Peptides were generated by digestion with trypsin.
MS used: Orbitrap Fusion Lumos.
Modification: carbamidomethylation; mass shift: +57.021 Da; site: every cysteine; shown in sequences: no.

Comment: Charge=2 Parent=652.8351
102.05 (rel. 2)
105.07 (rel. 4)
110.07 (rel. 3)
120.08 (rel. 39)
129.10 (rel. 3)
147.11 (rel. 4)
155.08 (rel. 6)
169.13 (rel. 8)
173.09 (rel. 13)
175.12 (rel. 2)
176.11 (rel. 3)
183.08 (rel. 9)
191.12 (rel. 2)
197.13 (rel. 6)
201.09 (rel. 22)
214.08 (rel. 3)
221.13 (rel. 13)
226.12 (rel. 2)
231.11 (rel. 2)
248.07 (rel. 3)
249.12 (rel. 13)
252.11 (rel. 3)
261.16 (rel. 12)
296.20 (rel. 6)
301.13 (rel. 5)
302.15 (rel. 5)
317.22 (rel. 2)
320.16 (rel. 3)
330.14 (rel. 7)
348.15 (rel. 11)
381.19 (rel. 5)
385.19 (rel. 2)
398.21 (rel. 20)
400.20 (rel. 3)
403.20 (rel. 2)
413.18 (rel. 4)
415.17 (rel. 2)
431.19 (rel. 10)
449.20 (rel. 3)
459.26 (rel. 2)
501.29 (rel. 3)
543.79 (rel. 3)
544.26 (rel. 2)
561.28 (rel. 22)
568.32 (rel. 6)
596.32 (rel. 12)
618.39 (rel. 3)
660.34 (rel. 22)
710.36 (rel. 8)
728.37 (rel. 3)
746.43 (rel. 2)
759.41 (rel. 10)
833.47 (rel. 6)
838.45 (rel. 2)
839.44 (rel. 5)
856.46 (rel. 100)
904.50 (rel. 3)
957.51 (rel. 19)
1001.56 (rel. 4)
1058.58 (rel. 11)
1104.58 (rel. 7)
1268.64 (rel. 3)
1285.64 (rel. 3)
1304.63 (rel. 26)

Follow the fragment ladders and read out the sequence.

The 2+ precursor ion, m/z 652.8351, has neutral mass 1303.656 Da.

Here is the y series, read from the C-terminus and starting from water plus a proton (19.018):
y1 147.11: +128.09 = K
y2 261.16: +114.05 = N
y3 398.21: +137.05 = H
y4 561.28: +163.07 = Y
y5 660.34: +99.06 = V
y6 759.41: +99.07 = V
y7 856.46: +97.05 = P
y8 957.51: +101.05 = T
y9 1104.58: +147.07 = F
Spacing between the final y ion and MH+: 200.08 = possibly A + E (order not shown)

Reading from the N-terminal end, the b series starts at a proton (1.007):
b2 201.09: +200.08 = possibly A + E (order not shown)
b3 348.15: +147.06 = F
b4 449.20: +101.05 = T

That gives [gap 200.08]FTPVVYHNK; these steps do not settle the rest.

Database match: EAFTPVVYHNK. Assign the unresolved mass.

200.08: EA, 200.080 by calculation
Whole peptide: calculated 1303.656 Da, measured 1303.656.

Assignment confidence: 99%
Marked peaks:
a_1 102.05
imm. H 110.07
imm. F 120.08
y_1-H2O 129.10
y_1 147.11
internal-PV-CO 169.13
a_2 173.09
b_2-H2O 183.08
internal-PV 197.13
b_2 201.09
internal-FT-CO 221.13
internal-FT-H2O 231.11
internal-FT 249.12
internal-HN 252.11
y_2 261.16
internal-PVV 296.20
internal-YH 301.13
a_3 320.16
b_3-H2O 330.14
b_3 348.15
y_3-NH3 381.19
y_3 398.21
internal-VYH 400.20
internal-YHN 415.17
b_4-H2O 431.19
b_4 449.20
internal-PVVY 459.26
y_9-H2O 2+ 543.79
y_4 561.28
internal-PVVYH 596.32
y_5 660.34
internal-PVVYHN 710.36
y_6 759.41
y_7-NH3 839.44
y_7 856.46
y_8 957.51
y_9 1104.58